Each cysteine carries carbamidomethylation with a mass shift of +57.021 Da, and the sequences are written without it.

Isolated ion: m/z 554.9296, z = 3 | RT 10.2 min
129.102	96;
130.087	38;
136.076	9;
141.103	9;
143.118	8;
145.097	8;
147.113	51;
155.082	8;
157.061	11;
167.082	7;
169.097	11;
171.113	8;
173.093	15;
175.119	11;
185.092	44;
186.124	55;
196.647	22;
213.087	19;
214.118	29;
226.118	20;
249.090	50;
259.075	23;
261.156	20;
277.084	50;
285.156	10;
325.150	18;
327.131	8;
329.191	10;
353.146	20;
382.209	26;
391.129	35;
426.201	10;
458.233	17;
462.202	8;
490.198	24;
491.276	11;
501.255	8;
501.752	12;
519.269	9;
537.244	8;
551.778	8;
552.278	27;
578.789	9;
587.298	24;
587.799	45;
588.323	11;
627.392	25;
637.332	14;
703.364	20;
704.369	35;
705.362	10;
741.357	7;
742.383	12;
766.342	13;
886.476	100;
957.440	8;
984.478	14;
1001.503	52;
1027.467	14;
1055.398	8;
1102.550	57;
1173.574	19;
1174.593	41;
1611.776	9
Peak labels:
147.113,y1 +K
261.156,y2 +N
627.392,y5 +RPL
886.476,y8 +GSD
1001.503,y9 +D
501.255,y9^2
1102.550,y10 +T
551.778,y10^2
587.298,y11^2 +A
277.084,b2 +M[Oxidation]E
391.129,b3 +N
490.198,b4 +V
129.102,y1-H2O
130.087,y1-NH3
984.478,y9-NH3
578.789,y11-NH3^2
213.087,b2-CH4SO
259.075,b2-H2O
327.131,b3-CH4SO
426.201,b4-CH4SO
249.090,a2
462.202,a4
143.118,internal VA-CO
145.097,internal AT-CO
155.082,internal AT-H2O
171.113,internal VA
173.093,internal AT
186.124,internal NV-CO
214.118,internal NV
285.156,internal NVA
Shortlist: {"M[Oxidation]ENVATDGSDRPLNK": "very high, 99%"}
Elemental formula: C66H111N21O27S
Monoisotopic mass: 1661.7679 Da
Precursor mass error: -0.6 ppm
Share of listed intensity explained: 61%
Bond coverage: 9 of 14
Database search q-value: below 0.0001
Taxon: Sordaria macrospora
Precursor neutral mass: 1661.767 Da

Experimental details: Sample origin: Sordaria macrospora. Sample details: strain: R19027 (wild type); genotype: wild type; genome: PRJNA391581; material: mycelium; time: 7 days; medium: BMM liquid medium; method: trypsin digestion, pH 8. Proteins were cut into peptides with trypsin.